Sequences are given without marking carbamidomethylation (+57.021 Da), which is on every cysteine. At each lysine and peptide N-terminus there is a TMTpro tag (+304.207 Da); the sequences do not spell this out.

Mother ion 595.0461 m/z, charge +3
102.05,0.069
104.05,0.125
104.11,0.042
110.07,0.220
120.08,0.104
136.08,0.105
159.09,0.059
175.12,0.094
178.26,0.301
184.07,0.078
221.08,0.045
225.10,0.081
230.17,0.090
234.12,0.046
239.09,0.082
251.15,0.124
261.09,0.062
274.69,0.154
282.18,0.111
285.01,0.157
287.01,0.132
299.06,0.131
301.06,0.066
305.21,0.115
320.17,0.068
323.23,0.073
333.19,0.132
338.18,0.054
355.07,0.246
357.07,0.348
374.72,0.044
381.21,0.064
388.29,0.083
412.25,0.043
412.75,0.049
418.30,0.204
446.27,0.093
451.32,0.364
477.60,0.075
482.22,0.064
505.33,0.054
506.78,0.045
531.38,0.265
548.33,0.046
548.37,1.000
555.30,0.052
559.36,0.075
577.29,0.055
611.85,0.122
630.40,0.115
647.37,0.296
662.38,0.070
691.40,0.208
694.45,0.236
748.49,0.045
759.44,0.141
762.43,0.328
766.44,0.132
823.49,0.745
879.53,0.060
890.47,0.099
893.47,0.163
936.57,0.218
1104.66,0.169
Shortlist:
1) LLYELVSIPK (prob. 0.99)
Modifications: only the fixed ones
Monoisotopic mass: 1782.1152 Da
Mass error: +0.7 ppm
Bonds covered: 8 of 9
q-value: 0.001
Protein: Proteasome activator complex subunit 4 (Psme4, Q5SSW2)
Location: 101-110
Residues the ladder does not order: S7-I8
Marked peaks:
102.05,0.069 [immonium E]
104.05,0.125 [?]
104.11,0.042 [?]
110.07,0.220 [?]
120.08,0.104 [?]
136.08,0.105 [immonium Y]
159.09,0.059 [?]
175.12,0.094 [?]
178.26,0.301 [?]
184.07,0.078 [?]
221.08,0.045 [?]
225.10,0.081 [?]
230.17,0.090 [?]
234.12,0.046 [?]
239.09,0.082 [?]
251.15,0.124 [?]
261.09,0.062 [?]
274.69,0.154 [y2++]
282.18,0.111 [?]
285.01,0.157 [?]
287.01,0.132 [?]
299.06,0.131 [?]
301.06,0.066 [?]
305.21,0.115 [cleaved tag]
320.17,0.068 [?]
323.23,0.073 [?]
333.19,0.132 [?]
338.18,0.054 [?]
355.07,0.246 [?]
357.07,0.348 [?]
374.72,0.044 [?]
381.21,0.064 [?]
388.29,0.083 [?]
412.25,0.043 [?]
412.75,0.049 [?]
418.30,0.204 [b1]
446.27,0.093 [?]
451.32,0.364 [y1]
477.60,0.075 [?]
482.22,0.064 [?]
505.33,0.054 [?]
506.78,0.045 [?]
531.38,0.265 [b2]
548.33,0.046 [?]
548.37,1.000 [y2]
555.30,0.052 [?]
559.36,0.075 [?]
577.29,0.055 [?]
611.85,0.122 [?]
630.40,0.115 [?]
647.37,0.296 [?]
662.38,0.070 [?]
691.40,0.208 [?]
694.45,0.236 [b3]
748.49,0.045 [y4]
759.44,0.141 [?]
762.43,0.328 [?]
766.44,0.132 [?]
823.49,0.745 [b4]
879.53,0.060 [?]
890.47,0.099 [?]
893.47,0.163 [?]
936.57,0.218 [b5]
1104.66,0.169 [b7-H2O]

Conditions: The sample is from Mus musculus. Experimental condition: material: heart. Digestion of the proteins employed trypsin. Spectra were recorded on Orbitrap Fusion Lumos using HCD fragmentation.